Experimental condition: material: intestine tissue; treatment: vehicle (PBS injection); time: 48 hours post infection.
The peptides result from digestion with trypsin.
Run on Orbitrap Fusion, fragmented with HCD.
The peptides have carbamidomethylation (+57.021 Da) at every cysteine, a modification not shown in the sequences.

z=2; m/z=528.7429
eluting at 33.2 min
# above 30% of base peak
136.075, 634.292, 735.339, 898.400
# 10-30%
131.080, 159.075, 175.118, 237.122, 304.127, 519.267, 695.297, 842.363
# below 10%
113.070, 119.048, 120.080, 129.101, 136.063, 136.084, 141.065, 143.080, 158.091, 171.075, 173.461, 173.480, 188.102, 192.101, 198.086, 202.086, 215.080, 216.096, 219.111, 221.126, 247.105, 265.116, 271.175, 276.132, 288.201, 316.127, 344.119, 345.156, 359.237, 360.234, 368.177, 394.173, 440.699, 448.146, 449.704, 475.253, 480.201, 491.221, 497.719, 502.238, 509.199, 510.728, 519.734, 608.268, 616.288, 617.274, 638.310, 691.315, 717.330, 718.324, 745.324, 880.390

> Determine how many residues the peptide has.
Residue count: 9.

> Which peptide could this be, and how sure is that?
#1 GTYTDCAIR [0.99]

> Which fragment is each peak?
136.075 immonium Y, 735.339 y6, 634.292 y5, 898.400 y7, 519.267 y4, 237.122 internal TY-CO, 175.118 y1, 131.080 a2, 304.127 b3-H2O, 159.075 b2, 265.116 internal TY, 359.237 y3, 880.390 y7-H2O, 440.699 y7-H2O²⁺, 449.704 y7²⁺, 717.330 y6-H2O, 288.201 y2, 519.734 precursor-H2O²⁺, 141.065 b2-H2O, 491.221 y8-H2O²⁺, 502.238 y4-NH3, 247.105 internal TY-H2O, 448.146 internal TDCA, 345.156 internal CAI, 368.177 y6²⁺, 271.175 y2-NH3, 158.091 y1-NH3, 616.288 y5-H2O
Likely interfering peptide: NTFSVDCSK, 2+, precursor 529.23. Ions: 216.096 b2, 394.173 y3, 509.199 y4, 608.268 y5, 695.297 y6, 842.363 y7